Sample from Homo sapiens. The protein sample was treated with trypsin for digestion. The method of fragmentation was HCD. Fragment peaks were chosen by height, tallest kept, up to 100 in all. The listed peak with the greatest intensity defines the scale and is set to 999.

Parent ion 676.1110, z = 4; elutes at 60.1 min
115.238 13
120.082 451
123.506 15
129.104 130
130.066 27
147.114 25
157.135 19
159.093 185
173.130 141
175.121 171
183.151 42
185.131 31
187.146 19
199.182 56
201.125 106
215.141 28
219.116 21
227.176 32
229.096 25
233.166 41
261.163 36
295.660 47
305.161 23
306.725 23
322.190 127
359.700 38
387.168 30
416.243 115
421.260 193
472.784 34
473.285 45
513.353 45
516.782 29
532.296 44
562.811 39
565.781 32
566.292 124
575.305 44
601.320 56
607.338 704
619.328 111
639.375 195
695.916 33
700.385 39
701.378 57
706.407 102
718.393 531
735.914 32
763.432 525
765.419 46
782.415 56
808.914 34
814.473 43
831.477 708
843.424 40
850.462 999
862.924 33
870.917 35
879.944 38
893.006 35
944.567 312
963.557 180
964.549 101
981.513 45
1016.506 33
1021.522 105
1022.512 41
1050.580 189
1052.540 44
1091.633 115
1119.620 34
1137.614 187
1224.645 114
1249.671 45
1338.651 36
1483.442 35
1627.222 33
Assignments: F immonium = 120.082, W immonium = 159.093, internal SI-CO = 173.130, y1 = 175.121, internal IL-CO = 199.182, internal SI = 201.125, internal AF = 219.116, internal IL = 227.176, internal NN = 229.096, internal LF-CO = 233.166, internal LF = 261.163, y4-NH3++ = 295.660, y2-NH3 = 305.161, y2 = 322.190, b7++ = 359.700, internal GTNN = 387.168, b8++ = 416.243, y3 = 421.260, b9++ = 472.784, y9-H2O++ = 516.782, b5 = 532.296, b6-H2O = 601.320, y4 = 607.338, b6 = 619.328, b7-H2O = 700.385, y5 = 706.407, b7 = 718.393, y6 = 763.432, b8 = 831.477, y7 = 850.462, y16-NH3++ = 870.917, b9 = 944.567, y8 = 963.557, y9 = 1050.580, b10 = 1091.633, y10 = 1137.614, y11 = 1224.645
Ranking:
1. KNAFASVILFGTNNSSSISGVWVFR [high]
PTMs: none | Chemical formula: C124H189N33O35 | Monoisotopic mass: 2700.4024 Da | Explained intensity: 78% | Bonds covered: 17 of 24 | Species: Homo sapiens | Order not shown by the fragments: K1-A5, G11-N14